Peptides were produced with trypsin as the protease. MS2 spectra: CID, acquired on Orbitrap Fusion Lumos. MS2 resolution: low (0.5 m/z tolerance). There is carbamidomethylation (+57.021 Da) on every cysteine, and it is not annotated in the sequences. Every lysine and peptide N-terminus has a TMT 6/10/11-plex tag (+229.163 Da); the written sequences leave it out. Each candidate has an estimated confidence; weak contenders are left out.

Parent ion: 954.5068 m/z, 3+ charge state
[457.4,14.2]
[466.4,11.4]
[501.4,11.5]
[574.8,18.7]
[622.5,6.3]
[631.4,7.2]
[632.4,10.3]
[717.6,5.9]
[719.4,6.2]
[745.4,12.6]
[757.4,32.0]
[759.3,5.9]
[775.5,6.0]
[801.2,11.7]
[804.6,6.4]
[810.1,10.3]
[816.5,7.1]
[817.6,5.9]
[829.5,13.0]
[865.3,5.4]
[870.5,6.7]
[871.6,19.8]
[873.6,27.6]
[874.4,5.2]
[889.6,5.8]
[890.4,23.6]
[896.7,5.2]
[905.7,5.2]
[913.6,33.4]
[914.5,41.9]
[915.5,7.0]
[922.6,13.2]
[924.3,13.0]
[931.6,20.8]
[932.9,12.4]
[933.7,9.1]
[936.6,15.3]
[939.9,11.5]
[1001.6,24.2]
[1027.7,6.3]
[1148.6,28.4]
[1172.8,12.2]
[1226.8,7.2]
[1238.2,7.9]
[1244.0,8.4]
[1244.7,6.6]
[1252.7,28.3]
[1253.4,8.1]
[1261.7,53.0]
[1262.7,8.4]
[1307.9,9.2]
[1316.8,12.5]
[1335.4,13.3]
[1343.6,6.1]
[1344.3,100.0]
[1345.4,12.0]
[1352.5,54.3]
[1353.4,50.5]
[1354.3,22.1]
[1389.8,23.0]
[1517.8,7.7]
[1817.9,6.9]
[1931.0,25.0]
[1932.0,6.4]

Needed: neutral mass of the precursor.
It is 2860.499 Da, since (m/z − 1.00728) × 3 gives that value.

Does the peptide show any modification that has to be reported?
No.

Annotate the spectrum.
931.6  y8
466.4  y8 2+
1172.8  y21 2+
1252.7  y22 2+ +C
632.4  b3 +QCN
745.4  b4 +L
873.6  b5 +Q
1001.6  b6 +Q
1148.6  b7 +F
574.8  b7 2+
1261.7  b8 +I
631.4  b8 2+
1389.8  b9 +Q
1517.8  b10 +Q
810.1  b11 2+ +T
1817.9  b14 +GAA
1931.0  b15 +L
1238.2  b20 2+
1344.3  b22 2+ +PD
719.4  y6-H2O
816.5  y7-H2O
913.6  y8-H2O
914.5  y8-NH3
1027.7  y9-NH3
1226.8  y12-NH3
1244.7  b8-NH3
1335.4  b22-H2O 2+
501.4  b6 2+ or b2-NH3
801.2  y15 2+ or b11-H2O 2+
829.5  b12-H2O 2+ or y22-H2O 3+
915.5  y8-NH3 isotope
1262.7  b8 isotope
1932.0  b15 isotope

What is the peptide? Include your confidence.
{"QCNLQQFIQQTGAALPPPPRPDR": "confident"}

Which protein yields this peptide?
Ras association domain-containing protein 7 (RASSF7, Q02833), residues 289 to 311.

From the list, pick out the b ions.
b3, b4, b5, b6, b7, b8, b9, b10, b11, b14, b15, b20 and b22.

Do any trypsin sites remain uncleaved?
Missed cleavages: none.